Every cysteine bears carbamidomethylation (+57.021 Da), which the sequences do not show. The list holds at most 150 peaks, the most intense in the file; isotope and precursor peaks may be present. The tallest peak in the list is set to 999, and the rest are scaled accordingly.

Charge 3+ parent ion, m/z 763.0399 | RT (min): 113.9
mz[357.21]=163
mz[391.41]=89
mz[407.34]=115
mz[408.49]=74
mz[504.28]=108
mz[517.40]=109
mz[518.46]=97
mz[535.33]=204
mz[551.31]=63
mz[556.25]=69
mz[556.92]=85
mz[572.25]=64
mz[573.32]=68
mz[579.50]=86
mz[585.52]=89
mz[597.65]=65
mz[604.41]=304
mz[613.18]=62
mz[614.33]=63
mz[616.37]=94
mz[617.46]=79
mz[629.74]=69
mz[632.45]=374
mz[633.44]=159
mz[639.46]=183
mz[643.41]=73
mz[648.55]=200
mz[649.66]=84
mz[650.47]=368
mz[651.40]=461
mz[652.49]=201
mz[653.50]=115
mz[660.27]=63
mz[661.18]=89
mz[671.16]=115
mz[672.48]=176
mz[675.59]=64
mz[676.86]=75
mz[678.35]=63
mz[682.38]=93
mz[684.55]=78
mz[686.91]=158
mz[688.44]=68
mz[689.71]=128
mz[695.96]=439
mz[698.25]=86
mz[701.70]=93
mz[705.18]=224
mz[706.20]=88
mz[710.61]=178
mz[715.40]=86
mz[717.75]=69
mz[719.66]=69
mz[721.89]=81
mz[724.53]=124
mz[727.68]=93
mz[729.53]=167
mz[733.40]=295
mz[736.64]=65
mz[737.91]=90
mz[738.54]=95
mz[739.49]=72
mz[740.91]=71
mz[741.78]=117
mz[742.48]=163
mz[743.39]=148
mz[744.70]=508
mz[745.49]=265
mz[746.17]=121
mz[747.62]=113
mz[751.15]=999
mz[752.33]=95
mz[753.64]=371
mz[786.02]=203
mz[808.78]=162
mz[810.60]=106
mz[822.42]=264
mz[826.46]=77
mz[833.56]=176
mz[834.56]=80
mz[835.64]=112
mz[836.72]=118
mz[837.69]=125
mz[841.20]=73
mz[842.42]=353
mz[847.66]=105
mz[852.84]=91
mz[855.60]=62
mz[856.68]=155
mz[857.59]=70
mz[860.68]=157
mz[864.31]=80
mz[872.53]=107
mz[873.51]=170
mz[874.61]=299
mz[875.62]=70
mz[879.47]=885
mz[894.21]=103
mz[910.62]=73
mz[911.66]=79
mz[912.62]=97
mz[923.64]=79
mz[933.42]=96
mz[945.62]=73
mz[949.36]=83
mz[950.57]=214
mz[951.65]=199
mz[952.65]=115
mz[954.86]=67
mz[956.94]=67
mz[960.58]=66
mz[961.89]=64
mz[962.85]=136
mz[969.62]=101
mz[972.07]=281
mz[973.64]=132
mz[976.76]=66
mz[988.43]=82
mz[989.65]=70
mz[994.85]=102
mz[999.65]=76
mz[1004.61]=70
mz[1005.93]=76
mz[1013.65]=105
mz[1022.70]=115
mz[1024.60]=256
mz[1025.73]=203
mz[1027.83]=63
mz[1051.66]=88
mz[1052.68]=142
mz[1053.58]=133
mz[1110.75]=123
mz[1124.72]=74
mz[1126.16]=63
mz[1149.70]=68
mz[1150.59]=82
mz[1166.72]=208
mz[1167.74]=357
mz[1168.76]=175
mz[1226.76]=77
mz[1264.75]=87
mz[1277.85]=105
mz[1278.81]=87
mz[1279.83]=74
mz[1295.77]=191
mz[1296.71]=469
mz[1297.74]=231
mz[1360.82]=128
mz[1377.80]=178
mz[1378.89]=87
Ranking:
  TYNLHFFTPSSIGAFGDSTPK [0.99]
Calculated mass: 2286.0957 Da; Explained intensity: 21%; Cleavages seen: 9 of 20; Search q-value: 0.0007; Organism: Staphylococcus aureus; Observed mass: 2286.098 Da; Order not fixed by the main ion series: T1-F7, A14-F15, G16-S18, P20-K21
Peak identities:
mz,ion
604.41,y6+
632.45,y13++
648.55,b11++
695.96,b12-H2O++
705.18,b12++
733.40,b13++ or y7-H2O+
822.42,y8+
842.42,b15++
879.47,y9+
923.64,b7+
972.07,b18++
1022.70,b19++
1024.60,b8+
1025.73,b8+ iso1
1166.72,y12+
1295.77,b11+

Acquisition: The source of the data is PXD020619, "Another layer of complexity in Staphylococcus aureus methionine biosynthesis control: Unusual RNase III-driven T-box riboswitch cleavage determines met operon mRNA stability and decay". Organism(s): Staphylococcus aureus subsp. aureus str. Newman. Proteolytic enzyme: trypsin. These are CID spectra. Fragment masses are of low resolution, good to about 0.5 m/z.